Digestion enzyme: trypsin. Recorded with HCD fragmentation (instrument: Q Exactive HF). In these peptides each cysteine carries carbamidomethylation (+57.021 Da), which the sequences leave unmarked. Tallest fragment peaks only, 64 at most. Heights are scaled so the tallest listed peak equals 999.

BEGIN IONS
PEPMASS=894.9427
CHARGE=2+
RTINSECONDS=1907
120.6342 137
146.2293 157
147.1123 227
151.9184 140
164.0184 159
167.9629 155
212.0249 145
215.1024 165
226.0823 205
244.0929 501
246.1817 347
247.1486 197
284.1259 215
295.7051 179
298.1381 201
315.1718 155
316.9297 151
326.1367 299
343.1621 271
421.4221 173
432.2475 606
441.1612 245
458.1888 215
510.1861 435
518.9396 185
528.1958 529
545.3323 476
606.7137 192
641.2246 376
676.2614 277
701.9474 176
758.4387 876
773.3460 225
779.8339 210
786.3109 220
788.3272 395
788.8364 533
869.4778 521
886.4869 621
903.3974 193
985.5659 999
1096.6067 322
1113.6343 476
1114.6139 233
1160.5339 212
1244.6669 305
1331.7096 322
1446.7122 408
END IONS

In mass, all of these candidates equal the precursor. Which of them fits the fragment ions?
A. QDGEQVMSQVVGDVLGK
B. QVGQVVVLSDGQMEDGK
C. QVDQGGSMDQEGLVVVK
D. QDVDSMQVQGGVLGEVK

Pick D, QDVDSMQVQGGVLGEVK. The matched b and y ions number 3 for A, 1 for B, 4 for C and 16 for D.

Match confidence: 99%
Ions assigned: y(1) = 147.1123, y(2) = 246.1817, y(4) = 432.2475, y(5) = 545.3323, y(8) = 758.4387, y(9) = 886.4869, y(10) = 985.5659, y(11) = 1113.6343, y(12) = 1244.6669, y(13) = 1331.7096, y(14) = 1446.7122, b(2) = 244.0929, b(3) = 343.1621, b(4) = 458.1888, b(6) = 676.2614, b(8) = 903.3974, y(9)-17 = 869.4778, y(11)-17 = 1096.6067, b(2)-18 = 226.0823, b(3)-17 = 326.1367, b(4)-17 = 441.1612, b(5)-17 = 528.1958, b(7)-18 = 786.3109, a(3) = 315.1718, int. DV = 215.1024